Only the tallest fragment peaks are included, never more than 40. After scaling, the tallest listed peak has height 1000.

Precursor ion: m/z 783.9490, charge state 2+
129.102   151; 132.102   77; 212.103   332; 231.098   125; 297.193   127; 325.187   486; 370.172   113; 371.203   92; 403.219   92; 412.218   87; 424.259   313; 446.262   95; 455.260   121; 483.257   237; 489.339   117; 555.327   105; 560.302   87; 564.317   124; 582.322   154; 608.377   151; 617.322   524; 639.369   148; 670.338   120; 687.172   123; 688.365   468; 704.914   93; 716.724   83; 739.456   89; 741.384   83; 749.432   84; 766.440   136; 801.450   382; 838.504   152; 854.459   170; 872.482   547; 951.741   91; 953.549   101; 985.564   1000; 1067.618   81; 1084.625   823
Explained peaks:
  132.102 y1
  212.103 int(PN)
  325.187 int(PNI)
  370.172 b4
  371.203 int(AGNK)
  412.218 int(SPNI)
  424.259 int(PNIV)
  446.262 y4
  455.260 a5
  483.257 b5
  560.302 y5
  564.317 b6-H2O
  582.322 b6
  608.377 int(PNIVIA)
  617.322 y6
  688.365 y7
  704.914 y14 2+
  749.432 b8-NH3
  766.440 b8
  801.450 y8
  854.459 y9-H2O
  872.482 y9
  985.564 y10
  1067.618 y11-NH3
  1084.625 y11
First choice: ASPNIVIALAGNKADL
Reliability: 0.99
Modified residues: none; Molecular formula: C69H119N19O22; Mass error: +3.7 ppm; Share of listed intensity explained: 80%; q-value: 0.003; Protein: Ras-related protein Rab-5C (RAB5C, P51148); Location: 123-138; Organism: Homo sapiens

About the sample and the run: Sample species: Homo sapiens. Sample conditions: strain: C1R.B*07:02; material: B-lymphoblastoid cells; genotype: transfected with HLA-B*07:02; treatment: uninfected; extract: HLA class I peptides immunopurified with W6/32 antibody; fraction: pool 8. Keep in mind that nobody digested this sample with a protease before measuring it. Tandem mass spectra were obtained on Q Exactive.